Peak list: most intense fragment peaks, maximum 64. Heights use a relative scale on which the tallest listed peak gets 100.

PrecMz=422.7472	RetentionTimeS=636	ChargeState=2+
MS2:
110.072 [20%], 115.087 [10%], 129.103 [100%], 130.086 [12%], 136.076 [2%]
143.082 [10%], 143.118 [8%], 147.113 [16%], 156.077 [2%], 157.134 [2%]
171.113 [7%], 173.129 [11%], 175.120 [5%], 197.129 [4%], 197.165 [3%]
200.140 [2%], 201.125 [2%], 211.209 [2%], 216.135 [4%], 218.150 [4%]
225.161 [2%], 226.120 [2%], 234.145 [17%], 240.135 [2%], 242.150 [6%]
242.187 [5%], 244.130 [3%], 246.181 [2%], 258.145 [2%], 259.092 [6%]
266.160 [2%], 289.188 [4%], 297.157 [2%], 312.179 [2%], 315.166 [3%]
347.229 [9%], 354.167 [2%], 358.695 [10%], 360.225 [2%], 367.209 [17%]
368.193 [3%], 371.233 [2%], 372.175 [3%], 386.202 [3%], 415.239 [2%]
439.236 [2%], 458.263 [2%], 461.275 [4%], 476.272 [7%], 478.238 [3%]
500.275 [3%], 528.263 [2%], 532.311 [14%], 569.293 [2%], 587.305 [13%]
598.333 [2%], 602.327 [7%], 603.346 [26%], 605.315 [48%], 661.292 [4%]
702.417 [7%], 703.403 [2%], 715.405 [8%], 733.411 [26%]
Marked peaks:
y1 147.113
y2 218.150
y3 289.188
y4 360.225
y5 461.275
y6 532.311
y7 603.346
y8 702.417
b2 143.082
b3 242.150
y1-H2O 129.103
y1-NH3 130.086
y2-H2O 200.140
y2-NH3 201.125
y6-NH3++ 258.145
a2 115.087
AAT-H2O internal 226.120
AAT internal 244.130
AATA internal 315.166
Matches: {"AAVAATAAAK": "high, 99%"}
Precursor mass error: -1.9 ppm
Share of listed intensity explained: 44%
Source protein: Very-long-chain (3R)-3-hydroxyacyl-CoA dehydratase 2 (HACD2, Q6Y1H2)
Protein positions: 2-11
Residues whose order the peaks leave open: none

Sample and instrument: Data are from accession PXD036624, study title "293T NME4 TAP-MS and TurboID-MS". The sample comes from Homo sapiens. Sample details: strain: HEK293T; material: cells; treatment: bait: NME4. The proteins had been digested by trypsin. Spectra were acquired by HCD fragmentation; the instrument was Q Exactive HF.